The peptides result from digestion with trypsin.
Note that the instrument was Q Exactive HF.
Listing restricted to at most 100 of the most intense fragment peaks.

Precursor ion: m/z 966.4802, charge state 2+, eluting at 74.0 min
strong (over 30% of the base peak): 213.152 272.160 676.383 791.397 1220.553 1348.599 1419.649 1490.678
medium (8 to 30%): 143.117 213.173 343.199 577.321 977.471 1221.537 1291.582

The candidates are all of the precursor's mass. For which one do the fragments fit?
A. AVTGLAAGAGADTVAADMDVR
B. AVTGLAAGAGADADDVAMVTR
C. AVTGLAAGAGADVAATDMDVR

Which one? B, AVTGLAAGAGADADDVAMVTR. Totals of matched b and y ions: 7 for A, 10 for B and 7 for C.

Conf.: 99%
Interpreted peaks: y_5 577.321; y_6 676.383; y_7 791.397; y_9 977.471; y_12 1220.553; y_13 1291.582; y_14 1348.599; y_15 1419.649; y_16 1490.678; b_3 272.160; a_2 143.117; internal-TGLA 343.199